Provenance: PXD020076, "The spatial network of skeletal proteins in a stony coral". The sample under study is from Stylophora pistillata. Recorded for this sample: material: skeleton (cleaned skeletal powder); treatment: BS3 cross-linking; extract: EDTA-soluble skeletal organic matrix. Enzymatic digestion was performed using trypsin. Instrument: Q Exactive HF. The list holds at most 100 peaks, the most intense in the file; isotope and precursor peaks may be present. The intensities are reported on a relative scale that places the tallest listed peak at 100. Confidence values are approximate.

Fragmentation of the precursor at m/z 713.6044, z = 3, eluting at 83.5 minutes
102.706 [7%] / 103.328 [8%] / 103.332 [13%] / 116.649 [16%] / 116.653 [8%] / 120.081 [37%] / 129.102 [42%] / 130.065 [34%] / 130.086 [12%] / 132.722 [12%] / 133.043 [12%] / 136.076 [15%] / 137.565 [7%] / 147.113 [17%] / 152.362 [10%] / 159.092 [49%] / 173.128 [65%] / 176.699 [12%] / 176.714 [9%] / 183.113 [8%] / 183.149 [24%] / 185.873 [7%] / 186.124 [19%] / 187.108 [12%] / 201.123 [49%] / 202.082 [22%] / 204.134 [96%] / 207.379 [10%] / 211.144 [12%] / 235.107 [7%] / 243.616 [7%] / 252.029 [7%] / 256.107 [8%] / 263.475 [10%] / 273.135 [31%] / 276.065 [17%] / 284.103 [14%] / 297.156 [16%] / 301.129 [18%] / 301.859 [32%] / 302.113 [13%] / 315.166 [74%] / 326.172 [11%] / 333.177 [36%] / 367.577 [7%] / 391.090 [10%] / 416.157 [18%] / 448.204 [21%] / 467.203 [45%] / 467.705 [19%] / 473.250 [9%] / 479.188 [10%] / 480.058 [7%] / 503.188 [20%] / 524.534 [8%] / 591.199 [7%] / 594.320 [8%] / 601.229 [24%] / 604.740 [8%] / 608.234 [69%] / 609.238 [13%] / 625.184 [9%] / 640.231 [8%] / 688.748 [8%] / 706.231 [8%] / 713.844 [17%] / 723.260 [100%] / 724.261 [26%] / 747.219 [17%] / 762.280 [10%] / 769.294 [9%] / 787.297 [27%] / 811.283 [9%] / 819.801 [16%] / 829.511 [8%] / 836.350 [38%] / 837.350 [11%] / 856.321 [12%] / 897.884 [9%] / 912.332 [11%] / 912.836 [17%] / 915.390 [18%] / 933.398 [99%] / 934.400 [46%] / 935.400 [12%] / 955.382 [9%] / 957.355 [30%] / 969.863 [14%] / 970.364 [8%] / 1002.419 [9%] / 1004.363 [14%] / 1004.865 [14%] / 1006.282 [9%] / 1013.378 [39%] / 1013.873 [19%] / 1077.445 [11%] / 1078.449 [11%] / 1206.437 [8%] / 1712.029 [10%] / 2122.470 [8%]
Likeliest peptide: ISNWDFC[Carbamidomethyl]DGSSFDC[Carbamidomethyl]DEGK, 0.99
Matched intensity: 57%
Backbone bonds with an ion: 13 of 17
Protein: Uncharacterized protein (AWC38_SpisGene4534, A0A2B4SQ90)
Location: 196-213
Species: Stylophora pistillata
Precursor neutral mass: 2137.791 Da
Fragment assignments: F immonium = 120.081, y1-H2O = 129.102, y1-NH3 = 130.086, C(cam) immonium = 133.043, y1 = 147.113, W immonium = 159.092, a2 = 173.128, b2-H2O = 183.113, y2-H2O = 186.124, y2-NH3 = 187.108, b2 = 201.123, int(SN) = 202.082, y2 = 204.134, int(SF) = 235.107, int(NW-CO) = 273.135, int(C[Carbamidomethyl]D) = 276.065, b3-H2O = 297.156, int(NW) = 301.129, int(WD) = 302.113, b3 = 315.166, y3 = 333.177, int(DC[Carbamidomethyl]D) = 391.090, int(NWD) = 416.157, y4 = 448.204, y8 2+ = 479.188, int(SNWD) = 503.188, y5-NH3 = 591.199, y5 = 608.234, y5 13C = 609.238, y12 2+ = 688.748, y6-NH3 = 706.231, y6 = 723.260, y6 13C = 724.261, y13 2+ = 762.280, y14-NH3 2+ = 811.283, y14 2+ = 819.801, y15 2+ = 912.836, y8 = 957.355, y16 2+ = 969.863, y16 2+ 13C = 970.364, y17-H2O 2+ = 1004.363, y17-H2O 2+ 13C = 1004.865, y17 2+ = 1013.378, y17 2+ 13C = 1013.873